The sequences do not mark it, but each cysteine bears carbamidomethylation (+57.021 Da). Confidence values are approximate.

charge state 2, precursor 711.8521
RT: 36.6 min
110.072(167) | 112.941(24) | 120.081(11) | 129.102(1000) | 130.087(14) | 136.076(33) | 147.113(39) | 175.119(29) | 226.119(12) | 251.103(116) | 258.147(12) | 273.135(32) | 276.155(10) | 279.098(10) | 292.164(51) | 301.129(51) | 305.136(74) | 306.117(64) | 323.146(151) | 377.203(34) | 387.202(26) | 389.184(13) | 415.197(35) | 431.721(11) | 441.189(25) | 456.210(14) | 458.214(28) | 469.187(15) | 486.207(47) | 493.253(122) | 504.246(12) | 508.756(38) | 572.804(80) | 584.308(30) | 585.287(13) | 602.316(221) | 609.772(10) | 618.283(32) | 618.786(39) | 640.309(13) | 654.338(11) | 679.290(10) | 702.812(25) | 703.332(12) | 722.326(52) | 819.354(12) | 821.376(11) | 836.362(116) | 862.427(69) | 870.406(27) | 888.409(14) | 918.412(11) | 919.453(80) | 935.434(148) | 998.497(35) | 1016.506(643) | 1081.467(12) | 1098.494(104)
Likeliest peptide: DYKPGPYPQTEK
Probability correct: 0.99
PTMs: none
Calculated mass: 1421.6827 Da
Matched intensity: 63%
Measured neutral mass: 1421.690 Da
Order not fixed by the main ion series: P6-Y7, P8-Q9
Labelled peaks: y1-H2O = 129.102, y1-NH3 = 130.087, imm(Y) = 136.076, y1 = 147.113, a2 = 251.103, y2-H2O = 258.147, y2 = 276.155, b2 = 279.098, y3 = 377.203, b3-H2O = 389.184, internal-PGPY = 415.197, y7^2 = 431.721, internal-PQTE = 456.210, b4 = 504.246, y9^2 = 508.756, y10^2 = 572.804, y5-H2O = 584.308, y5-NH3 = 585.287, y5 = 602.316, b6-H2O = 640.309, y11^2 = 654.338, parent-NH3^2 = 703.332, b7 = 821.376, y7 = 862.427, y8 = 919.453, y9-H2O = 998.497, y9 = 1016.506
Apparently also in the isolation window: ANHYVNGGDFGNR, charge 2, m/z 710.82; its peaks: y1 = 175.119, b3 = 323.146, b4 = 486.207, y4 = 493.253, y7 = 722.326, y8 = 836.362, y9 = 935.434, y10 = 1098.494

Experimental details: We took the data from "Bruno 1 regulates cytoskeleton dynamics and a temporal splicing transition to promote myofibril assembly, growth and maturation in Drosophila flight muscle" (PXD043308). This one is from Drosophila melanogaster. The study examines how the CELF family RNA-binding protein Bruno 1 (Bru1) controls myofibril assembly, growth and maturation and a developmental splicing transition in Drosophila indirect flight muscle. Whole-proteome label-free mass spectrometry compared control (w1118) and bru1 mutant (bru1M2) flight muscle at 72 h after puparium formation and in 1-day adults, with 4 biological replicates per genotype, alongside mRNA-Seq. Sample details: material: flight muscle. Proteins were subjected to digestion with trypsin. The measurements used Q Exactive HF as the mass spectrometer and HCD for fragmentation.